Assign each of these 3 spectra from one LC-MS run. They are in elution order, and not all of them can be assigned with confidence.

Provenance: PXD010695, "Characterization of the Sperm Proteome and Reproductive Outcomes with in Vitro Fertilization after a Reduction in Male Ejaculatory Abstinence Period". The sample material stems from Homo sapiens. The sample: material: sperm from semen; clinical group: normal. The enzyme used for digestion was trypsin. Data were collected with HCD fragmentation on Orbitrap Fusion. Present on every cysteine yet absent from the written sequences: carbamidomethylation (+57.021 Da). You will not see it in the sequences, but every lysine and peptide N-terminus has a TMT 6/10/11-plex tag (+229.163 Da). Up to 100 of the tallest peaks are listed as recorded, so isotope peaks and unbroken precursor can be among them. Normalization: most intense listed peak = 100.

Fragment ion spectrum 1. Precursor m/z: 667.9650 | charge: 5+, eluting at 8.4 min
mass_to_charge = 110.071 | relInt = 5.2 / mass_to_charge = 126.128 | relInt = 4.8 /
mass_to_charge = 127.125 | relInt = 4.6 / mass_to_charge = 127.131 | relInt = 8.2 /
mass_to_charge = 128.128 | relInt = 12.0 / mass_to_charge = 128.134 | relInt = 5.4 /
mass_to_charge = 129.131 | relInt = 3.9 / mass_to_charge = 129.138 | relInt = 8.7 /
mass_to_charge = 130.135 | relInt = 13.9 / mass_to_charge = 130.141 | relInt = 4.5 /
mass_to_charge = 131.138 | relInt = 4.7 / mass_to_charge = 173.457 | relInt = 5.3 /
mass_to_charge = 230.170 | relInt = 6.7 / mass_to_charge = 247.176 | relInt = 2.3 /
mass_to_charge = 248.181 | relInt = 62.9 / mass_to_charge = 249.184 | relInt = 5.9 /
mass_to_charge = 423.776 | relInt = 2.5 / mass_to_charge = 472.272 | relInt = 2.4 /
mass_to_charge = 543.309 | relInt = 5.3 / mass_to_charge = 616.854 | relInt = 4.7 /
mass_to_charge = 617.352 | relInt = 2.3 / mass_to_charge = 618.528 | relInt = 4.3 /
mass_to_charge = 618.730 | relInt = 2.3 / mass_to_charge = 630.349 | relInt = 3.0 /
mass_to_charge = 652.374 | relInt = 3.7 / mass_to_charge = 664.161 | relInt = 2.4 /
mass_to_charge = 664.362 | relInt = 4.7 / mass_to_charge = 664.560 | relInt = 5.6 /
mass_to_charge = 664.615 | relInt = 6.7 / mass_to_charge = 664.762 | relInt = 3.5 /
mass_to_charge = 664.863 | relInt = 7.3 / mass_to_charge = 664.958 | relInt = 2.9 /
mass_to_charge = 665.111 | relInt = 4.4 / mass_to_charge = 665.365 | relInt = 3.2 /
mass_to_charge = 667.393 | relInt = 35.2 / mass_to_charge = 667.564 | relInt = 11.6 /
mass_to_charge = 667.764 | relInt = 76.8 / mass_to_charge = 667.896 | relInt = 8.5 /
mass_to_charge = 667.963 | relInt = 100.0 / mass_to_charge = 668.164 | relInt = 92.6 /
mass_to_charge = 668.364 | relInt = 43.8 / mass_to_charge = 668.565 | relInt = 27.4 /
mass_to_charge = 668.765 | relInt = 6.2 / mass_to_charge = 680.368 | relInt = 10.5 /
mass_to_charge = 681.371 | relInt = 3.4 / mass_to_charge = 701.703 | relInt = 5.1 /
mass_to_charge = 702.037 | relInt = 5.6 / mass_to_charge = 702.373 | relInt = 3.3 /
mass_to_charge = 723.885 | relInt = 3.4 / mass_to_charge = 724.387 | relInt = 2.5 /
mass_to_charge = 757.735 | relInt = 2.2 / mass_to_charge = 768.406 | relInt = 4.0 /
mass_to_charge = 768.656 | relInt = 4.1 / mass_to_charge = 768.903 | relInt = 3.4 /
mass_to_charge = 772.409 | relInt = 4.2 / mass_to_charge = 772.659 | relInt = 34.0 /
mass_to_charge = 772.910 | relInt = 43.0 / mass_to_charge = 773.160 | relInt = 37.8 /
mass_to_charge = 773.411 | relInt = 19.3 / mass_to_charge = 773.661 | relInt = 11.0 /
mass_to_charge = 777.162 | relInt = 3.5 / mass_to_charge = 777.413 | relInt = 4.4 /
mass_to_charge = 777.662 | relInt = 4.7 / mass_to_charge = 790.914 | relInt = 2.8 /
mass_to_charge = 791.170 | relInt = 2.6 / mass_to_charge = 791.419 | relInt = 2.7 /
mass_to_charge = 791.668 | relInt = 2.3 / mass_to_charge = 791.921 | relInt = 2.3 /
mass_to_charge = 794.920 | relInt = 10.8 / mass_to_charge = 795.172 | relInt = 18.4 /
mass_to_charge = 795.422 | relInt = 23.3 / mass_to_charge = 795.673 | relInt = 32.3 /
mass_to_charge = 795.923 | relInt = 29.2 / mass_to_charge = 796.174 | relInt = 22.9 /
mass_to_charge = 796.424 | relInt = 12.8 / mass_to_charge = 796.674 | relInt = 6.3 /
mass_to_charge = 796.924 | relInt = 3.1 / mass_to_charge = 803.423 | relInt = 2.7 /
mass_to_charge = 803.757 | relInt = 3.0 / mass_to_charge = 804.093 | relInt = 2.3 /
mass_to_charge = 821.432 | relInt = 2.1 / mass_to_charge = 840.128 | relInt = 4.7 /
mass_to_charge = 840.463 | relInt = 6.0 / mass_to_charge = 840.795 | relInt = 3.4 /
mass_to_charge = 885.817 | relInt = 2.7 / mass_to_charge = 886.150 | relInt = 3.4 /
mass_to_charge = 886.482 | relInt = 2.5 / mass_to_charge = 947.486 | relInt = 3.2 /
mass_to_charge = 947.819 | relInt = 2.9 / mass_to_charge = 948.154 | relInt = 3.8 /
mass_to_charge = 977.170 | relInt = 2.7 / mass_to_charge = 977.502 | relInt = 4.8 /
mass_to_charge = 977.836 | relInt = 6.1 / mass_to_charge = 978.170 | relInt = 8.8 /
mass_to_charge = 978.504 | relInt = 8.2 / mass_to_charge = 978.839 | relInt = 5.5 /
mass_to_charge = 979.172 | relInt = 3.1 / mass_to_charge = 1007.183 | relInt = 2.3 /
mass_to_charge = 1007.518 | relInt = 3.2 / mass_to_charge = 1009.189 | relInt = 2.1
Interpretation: no reliable match

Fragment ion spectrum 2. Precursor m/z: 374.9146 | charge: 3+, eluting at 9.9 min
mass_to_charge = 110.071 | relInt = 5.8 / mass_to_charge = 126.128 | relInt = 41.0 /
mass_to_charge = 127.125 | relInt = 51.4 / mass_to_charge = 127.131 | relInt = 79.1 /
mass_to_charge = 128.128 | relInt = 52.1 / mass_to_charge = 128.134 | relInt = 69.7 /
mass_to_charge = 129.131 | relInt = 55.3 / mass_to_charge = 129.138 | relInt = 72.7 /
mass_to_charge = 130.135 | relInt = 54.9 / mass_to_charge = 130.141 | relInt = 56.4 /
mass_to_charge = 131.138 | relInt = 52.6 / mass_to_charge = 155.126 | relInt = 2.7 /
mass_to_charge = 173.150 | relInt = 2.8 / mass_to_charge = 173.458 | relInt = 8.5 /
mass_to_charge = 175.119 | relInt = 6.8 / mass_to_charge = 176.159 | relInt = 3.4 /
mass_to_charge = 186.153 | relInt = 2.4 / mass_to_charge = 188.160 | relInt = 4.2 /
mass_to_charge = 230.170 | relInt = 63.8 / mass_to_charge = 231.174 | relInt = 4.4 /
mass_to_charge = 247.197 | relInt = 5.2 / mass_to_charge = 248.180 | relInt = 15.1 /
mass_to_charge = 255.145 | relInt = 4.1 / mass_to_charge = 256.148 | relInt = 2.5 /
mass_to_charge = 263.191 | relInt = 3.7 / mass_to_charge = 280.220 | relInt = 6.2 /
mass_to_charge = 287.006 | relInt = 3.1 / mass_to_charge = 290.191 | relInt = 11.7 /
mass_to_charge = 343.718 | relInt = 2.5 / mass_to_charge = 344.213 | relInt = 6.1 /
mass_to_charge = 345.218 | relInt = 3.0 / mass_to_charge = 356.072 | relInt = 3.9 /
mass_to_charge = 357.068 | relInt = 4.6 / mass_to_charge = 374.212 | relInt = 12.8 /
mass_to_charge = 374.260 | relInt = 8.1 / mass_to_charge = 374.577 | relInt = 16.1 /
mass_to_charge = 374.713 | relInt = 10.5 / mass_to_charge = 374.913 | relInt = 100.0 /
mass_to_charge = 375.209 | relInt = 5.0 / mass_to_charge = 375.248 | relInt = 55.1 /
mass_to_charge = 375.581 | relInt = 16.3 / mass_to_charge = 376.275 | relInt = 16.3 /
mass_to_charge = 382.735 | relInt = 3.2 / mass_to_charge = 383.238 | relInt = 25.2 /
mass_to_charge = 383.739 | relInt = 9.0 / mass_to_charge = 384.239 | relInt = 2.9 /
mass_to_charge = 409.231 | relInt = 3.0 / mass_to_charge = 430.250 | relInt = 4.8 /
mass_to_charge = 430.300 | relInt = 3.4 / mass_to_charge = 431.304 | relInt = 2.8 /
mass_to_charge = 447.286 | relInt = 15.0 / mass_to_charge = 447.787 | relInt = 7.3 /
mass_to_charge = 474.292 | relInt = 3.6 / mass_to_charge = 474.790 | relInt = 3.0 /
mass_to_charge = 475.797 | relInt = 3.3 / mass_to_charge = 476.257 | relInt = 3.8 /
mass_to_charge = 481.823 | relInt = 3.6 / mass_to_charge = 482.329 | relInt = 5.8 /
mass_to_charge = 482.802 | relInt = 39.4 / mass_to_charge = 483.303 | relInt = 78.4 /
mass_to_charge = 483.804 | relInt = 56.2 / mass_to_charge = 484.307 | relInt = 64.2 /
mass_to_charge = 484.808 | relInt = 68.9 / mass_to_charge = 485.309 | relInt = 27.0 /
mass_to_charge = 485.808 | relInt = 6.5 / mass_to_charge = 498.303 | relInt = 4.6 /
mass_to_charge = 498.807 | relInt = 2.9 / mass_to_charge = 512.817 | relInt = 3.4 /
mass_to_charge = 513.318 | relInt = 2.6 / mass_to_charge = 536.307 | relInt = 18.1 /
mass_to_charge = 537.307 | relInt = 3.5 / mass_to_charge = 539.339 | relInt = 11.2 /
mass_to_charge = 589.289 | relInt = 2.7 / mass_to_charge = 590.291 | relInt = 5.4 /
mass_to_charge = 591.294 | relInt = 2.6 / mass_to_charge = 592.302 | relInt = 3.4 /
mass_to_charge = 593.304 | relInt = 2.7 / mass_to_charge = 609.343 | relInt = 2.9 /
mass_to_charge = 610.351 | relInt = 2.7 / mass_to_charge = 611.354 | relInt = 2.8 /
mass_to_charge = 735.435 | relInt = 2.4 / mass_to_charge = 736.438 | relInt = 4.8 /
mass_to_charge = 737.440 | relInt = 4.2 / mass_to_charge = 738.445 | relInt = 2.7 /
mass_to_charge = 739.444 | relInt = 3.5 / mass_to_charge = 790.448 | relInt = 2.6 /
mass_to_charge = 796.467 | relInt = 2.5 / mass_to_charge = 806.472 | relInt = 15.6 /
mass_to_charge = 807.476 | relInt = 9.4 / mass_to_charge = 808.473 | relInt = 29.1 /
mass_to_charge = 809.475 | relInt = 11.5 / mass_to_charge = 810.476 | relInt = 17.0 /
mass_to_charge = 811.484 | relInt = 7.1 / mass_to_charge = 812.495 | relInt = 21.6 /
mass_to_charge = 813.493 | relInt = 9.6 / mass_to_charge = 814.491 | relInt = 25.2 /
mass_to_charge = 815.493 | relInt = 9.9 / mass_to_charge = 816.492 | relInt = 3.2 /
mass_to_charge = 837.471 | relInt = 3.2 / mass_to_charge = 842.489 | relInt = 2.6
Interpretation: no peptide assigned

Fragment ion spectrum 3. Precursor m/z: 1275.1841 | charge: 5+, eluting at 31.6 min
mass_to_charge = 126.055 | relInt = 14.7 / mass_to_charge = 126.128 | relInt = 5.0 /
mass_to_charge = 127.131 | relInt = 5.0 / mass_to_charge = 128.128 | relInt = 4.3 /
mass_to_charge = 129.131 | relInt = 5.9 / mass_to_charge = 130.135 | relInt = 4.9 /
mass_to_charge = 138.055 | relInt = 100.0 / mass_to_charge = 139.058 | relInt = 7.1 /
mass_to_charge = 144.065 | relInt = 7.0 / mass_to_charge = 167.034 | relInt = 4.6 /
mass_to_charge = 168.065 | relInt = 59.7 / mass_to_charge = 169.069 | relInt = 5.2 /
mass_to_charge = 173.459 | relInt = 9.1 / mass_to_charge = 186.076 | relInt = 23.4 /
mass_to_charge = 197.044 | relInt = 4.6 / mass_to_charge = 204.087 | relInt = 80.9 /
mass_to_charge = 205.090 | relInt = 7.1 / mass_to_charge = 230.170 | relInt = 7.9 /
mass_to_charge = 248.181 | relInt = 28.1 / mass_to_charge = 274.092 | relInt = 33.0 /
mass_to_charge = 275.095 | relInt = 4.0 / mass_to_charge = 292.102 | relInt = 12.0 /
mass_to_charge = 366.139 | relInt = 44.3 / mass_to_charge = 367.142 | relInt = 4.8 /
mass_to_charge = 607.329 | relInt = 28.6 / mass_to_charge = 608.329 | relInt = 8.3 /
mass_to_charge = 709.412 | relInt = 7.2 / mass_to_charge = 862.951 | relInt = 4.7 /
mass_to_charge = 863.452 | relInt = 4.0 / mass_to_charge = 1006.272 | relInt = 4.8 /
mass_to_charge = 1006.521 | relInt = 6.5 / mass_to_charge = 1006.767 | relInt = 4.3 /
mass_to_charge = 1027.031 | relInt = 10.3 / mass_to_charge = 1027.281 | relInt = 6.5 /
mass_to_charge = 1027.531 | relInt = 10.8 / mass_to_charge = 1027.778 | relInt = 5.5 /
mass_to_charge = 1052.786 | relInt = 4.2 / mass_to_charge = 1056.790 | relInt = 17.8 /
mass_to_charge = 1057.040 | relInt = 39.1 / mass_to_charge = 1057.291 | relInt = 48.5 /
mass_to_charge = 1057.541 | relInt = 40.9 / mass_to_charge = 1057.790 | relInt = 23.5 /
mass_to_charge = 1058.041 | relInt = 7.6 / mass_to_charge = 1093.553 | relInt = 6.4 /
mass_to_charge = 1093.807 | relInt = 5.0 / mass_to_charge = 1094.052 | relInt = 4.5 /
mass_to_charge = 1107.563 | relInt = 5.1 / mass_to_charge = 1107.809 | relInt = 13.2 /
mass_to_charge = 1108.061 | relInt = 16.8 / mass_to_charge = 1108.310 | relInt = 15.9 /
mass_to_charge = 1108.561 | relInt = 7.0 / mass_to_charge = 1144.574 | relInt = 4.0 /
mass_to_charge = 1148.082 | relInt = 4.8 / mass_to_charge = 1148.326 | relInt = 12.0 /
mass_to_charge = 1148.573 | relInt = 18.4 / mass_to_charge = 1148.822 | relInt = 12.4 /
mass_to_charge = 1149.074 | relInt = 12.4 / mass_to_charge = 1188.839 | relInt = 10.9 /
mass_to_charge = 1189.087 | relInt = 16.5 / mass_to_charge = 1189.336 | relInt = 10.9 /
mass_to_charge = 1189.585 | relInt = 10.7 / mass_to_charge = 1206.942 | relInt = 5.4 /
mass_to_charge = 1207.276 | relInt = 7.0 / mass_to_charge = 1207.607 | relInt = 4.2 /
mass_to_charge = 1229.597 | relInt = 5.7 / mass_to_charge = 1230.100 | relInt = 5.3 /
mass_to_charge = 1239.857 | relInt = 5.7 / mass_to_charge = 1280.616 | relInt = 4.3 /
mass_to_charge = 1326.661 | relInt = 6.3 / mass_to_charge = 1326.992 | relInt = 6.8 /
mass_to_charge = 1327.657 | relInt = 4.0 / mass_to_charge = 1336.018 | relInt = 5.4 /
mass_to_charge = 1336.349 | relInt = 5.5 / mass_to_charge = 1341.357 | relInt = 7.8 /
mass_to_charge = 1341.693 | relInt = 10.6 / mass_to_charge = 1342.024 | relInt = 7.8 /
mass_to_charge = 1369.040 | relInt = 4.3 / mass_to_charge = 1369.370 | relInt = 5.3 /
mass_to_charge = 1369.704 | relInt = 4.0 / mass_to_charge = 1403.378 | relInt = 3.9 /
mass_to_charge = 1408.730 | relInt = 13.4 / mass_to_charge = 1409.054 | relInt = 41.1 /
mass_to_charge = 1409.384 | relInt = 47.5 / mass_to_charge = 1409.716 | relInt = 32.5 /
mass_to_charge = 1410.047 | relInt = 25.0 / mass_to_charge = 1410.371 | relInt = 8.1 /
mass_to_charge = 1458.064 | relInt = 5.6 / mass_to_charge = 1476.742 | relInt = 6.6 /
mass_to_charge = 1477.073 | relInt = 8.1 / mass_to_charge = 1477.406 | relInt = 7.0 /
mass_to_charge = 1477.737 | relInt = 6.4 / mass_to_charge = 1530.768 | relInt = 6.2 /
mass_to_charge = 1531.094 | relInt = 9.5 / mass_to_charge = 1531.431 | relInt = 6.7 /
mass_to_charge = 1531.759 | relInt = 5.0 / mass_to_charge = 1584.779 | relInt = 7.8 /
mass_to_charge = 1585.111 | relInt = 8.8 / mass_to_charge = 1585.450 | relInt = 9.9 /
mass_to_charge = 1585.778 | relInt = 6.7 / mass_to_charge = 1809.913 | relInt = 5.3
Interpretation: unidentified